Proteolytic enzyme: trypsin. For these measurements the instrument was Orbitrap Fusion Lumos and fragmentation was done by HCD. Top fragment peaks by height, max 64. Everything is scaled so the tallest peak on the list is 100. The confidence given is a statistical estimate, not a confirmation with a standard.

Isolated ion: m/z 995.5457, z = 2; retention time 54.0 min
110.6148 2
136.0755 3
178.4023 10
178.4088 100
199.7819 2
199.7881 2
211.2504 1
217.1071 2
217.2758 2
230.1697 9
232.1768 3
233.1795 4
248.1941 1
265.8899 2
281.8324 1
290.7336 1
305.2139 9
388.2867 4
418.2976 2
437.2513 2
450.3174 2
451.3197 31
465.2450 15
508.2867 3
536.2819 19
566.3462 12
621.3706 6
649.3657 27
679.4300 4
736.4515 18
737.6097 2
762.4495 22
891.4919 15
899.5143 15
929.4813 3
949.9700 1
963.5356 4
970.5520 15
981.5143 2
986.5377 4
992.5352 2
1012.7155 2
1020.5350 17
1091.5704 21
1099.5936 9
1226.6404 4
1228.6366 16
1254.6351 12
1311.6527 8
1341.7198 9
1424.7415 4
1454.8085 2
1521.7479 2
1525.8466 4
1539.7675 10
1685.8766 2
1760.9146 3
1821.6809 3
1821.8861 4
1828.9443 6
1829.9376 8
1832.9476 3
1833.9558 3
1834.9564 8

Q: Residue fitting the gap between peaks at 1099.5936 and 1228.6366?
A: The peaks are 129.0430 apart, matching glutamate (E) with residue mass 129.0426.

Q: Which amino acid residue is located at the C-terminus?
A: That is lysine (K).

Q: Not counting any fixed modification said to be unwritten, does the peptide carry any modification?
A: Yes, as follows: a TMTpro tag on the N-terminus, carbamidomethylation on C1 and a TMTpro tag on K12.

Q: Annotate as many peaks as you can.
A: y1 = 451.3197, b3 = 649.3657, b4 = 762.4495, b7 = 1091.5704, b2 = 536.2819, y4 = 736.4515, b6 = 1020.5350, y8 = 1228.6366, b1 = 465.2450, y6 = 970.5520, y5 = 899.5143, b5 = 891.4919, y2 = 566.3462, b8 = 1254.6351, b11 = 1539.7675, tag ion = 305.2139, y7 = 1099.5936, y9 = 1341.7198, b9 = 1311.6527, a3 = 621.3706, y11 = 1525.8466, prec-H2O++ = 986.5377, b10 = 1424.7415, y3 = 679.4300, a8 = 1226.6404, a2 = 508.2867, immonium Y = 136.0755, a1 = 437.2513, y10 = 1454.8085, a6 = 992.5352, b11-H2O = 1521.7479

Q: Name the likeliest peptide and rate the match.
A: (+304.21)-C(+57.02)ALIEEAYGLDK(+304.21) 99%

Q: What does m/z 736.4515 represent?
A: For m/z 736.4515, the assignment is y4: the last 4 residues (GLDK), charge 1+.

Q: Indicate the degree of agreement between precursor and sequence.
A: We calculate m/z 995.5442, so the error is +1.5 ppm.